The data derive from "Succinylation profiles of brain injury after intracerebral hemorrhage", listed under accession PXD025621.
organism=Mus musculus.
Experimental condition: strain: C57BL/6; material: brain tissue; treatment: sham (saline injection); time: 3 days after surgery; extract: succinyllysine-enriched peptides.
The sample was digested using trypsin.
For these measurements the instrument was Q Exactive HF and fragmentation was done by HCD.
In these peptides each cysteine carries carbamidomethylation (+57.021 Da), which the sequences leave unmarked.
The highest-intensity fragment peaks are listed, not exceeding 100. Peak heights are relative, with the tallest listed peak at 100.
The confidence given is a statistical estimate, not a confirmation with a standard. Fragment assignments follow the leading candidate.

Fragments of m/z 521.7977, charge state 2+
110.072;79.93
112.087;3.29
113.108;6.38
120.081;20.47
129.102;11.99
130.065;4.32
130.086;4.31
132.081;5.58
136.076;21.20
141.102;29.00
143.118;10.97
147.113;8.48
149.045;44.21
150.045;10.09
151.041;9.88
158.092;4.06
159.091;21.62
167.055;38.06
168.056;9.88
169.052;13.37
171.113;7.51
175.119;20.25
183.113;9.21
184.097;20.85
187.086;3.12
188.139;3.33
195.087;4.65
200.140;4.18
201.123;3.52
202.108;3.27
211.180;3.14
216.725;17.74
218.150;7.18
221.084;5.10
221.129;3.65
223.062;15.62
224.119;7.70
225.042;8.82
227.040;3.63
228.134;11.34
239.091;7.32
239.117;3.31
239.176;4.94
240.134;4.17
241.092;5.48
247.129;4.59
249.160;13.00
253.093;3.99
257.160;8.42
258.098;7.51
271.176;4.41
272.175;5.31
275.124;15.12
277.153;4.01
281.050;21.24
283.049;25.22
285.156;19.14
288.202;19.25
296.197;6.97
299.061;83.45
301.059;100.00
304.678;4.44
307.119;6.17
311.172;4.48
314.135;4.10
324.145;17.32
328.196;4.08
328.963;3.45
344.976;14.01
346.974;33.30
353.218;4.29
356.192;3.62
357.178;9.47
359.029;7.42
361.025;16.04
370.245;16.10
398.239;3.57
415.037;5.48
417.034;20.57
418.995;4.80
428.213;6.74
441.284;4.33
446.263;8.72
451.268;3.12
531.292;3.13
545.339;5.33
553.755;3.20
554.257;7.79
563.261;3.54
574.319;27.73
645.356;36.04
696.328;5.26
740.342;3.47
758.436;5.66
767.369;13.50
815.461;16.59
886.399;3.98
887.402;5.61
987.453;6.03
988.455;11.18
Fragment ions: y1+ (147.113), y2+ (218.150), y3+ (446.263), y5+ (574.319), y6+ (645.356), y7+ (758.436), y8+ (815.461), b3+ (228.134), b4+ (285.156), b5+ (398.239), y1-H2O+ (129.102), y1-NH3+ (130.086), y2-NH3+ (201.123), b6-H2O+ (451.268), a3+ (200.140), a4+ (257.160), a5+ (370.245)
Assignment: GGLGLAGAK(succ)AK [90%]
Monoisotopic mass: 1041.5819 Da
Precursor error: -1.0 ppm
Cleavages seen: 7 of 10
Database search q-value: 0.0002
Protein: Cytochrome b-c1 complex subunit 2, mitochondrial (Uqcrc2, Q9DB77)
Species: Mus musculus
Order taken from the database: G1-L3, G7-A8